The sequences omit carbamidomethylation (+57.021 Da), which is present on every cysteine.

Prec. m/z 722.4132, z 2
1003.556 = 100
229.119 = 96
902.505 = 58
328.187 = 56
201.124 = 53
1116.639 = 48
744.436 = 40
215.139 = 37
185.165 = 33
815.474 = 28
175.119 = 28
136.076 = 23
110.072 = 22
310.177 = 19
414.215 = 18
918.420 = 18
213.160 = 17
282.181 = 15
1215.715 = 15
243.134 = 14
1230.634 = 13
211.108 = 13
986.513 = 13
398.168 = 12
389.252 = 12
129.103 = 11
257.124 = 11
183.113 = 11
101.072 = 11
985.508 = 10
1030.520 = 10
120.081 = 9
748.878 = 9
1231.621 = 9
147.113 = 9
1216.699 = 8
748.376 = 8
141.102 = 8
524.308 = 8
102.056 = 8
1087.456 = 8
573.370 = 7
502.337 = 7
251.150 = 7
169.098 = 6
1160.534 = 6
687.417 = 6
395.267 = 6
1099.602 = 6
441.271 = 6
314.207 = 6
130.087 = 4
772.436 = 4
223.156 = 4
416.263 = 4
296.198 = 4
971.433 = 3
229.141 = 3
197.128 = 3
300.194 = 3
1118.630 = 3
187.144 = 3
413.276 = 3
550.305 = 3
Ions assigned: y10 (1003.56), b2 (229.12), y9 (902.51), b3 (328.19), a2 (201.12), y11 (1116.64), y7 (744.44), int(IT) (215.14), int(VI-CO) (185.17), y8 (815.47), y1 (175.12), b3-H2O (310.18), int(VI) (213.16), y12 (1215.72), b2-H2O (211.11), y3 (389.25), b5-H2O (524.31), a1 (102.06), y5 (573.37), y4 (502.34), y6 (687.42), b4 (441.27), int(VIT) (314.21), int(VIT-H2O) (296.20), int(IT-H2O) (197.13), a3 (300.19), int(IT-CO) (187.14), a4 (413.28), y11-NH3++ (550.31)
Peptide: EVVITSAGNAITLR
Certainty: high
Other candidates: none found
PTMs: none
Formula: C62H110N18O21
Calculated mass: 1442.8093 Da
Error: +1.8 ppm
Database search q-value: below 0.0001
Source protein: Lipoprotein (Pden_4100, A1B9H2)
Residues: 155-168
Taxon: Paracoccus denitrificans
Measured neutral mass: 1442.812 Da

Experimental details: The analysed material came from Paracoccus denitrificans PD1222. Sample details: strain: PD1222; material: cells; time: mid-exponential phase; extract: SDS lysate, tryptic peptides (SP3). Enzymatic digestion was performed using trypsin. These spectra were measured on Q Exactive.